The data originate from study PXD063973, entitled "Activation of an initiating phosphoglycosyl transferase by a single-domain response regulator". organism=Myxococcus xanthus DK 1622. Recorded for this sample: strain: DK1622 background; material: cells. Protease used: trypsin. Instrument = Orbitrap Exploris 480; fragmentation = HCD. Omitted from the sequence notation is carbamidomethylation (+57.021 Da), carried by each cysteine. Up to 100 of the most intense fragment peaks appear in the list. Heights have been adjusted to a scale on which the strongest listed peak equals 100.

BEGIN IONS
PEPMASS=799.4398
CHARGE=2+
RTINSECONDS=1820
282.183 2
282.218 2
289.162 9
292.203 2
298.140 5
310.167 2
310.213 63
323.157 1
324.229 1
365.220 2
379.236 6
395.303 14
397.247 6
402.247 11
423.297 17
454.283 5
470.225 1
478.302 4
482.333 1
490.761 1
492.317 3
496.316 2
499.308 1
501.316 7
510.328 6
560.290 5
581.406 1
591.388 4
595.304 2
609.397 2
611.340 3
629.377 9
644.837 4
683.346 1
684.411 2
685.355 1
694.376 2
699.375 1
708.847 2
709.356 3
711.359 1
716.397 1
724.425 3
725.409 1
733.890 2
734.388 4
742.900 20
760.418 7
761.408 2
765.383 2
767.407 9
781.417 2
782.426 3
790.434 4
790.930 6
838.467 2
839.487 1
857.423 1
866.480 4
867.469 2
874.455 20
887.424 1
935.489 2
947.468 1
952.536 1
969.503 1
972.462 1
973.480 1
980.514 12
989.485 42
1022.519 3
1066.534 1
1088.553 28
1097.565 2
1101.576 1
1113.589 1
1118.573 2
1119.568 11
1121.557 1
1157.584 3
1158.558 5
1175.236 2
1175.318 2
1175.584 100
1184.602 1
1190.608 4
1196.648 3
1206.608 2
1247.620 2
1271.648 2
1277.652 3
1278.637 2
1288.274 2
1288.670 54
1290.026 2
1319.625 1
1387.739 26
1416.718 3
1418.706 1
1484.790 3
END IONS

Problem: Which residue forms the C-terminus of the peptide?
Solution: R, arginine.

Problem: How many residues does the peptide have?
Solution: Peptide length = 14 residues.

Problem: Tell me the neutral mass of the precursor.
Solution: 1596.865 Da; that is (m/z − 1.00728) times 2.

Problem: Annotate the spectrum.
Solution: 289.16 is y2, 402.25 is y3, 501.32 is y4, 629.38 is y5, 760.42 is y6, 874.46 is y7, 989.49 is y8, 1088.55 is y9, 1175.58 is y10, 1288.67 is y11, 644.84 is y11++, 1387.74 is y12, 694.38 is y12++, 1484.79 is y13, 742.90 is y13++, 310.21 is b3, 423.30 is b4, 510.33 is b5, 609.40 is b6, 724.43 is b7, 838.47 is b8, 969.50 is b9, 1097.57 is b10, 857.42 is y7-NH3, 972.46 is y8-NH3, 1157.58 is y10-H2O, 1158.56 is y10-NH3, 1271.65 is y11-NH3, 733.89 is y13-H2O++, 734.39 is y13-NH3++, 292.20 is b3-H2O, 492.32 is b5-H2O, 591.39 is b6-H2O, 282.22 is a3, 395.30 is a4, 482.33 is a5, 581.41 is a6, 790.43 is precursor-H2O++, 790.93 is precursor-NH3++, 397.25 is PVIS internal, 496.32 is PVISV internal, 611.34 is PVISVD internal

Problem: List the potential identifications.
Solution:
1. LPVISVDNMQVINR (confident)
Further peaks fit a co-eluting peptide: RSPLPSEVNPEAPSGLDQLFDK, 3+, precursor 799.40. Ions: 765.38 is y6, 767.41 is b7, 935.49 is y8, 980.51 is b9, 1022.52 is y9, 1119.57 is y10, 1190.61 is y11, 1206.61 is b11, 1277.65 is b12